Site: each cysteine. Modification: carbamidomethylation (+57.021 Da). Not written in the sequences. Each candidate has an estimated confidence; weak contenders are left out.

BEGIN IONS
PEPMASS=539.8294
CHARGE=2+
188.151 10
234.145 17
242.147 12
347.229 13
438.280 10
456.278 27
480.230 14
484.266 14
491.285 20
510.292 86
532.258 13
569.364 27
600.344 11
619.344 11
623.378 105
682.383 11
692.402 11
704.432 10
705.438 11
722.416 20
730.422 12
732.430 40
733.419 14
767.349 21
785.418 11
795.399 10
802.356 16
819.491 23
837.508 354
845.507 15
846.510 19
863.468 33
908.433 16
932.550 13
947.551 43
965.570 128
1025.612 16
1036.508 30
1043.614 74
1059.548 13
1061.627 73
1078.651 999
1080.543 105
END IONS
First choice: LQK(hib)LYISK, probability 0.90
Modified residues: hydroxyisobutyrylation on K3; Error: +0.8 ppm; Matched intensity: 77%; Cleavages seen: 7 of 7; Organism: Mus musculus
Assignments: 1078.65 (precursor), 837.51 (y6), 965.57 (y7), 623.38 (y5), 510.29 (y4), 947.55 (y7-H2O), 732.43 (b5), 456.28 (b3), 569.36 (b4), 819.49 (y6-H2O), 491.29 (int(K(hib)LY)), 234.15 (y2), 845.51 (b6), 347.23 (y3), 932.55 (b7), 242.15 (b2), 619.34 (int(QK(hib)LY)), 438.28 (b3-H2O), 704.43 (a5)

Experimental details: The sample material stems from Mus musculus. Experimental condition: material: kidney. Protease used: trypsin. Run on timsTOF Pro. Where isotope peaks gave a fragment's charge, it was converted to its singly charged m/z.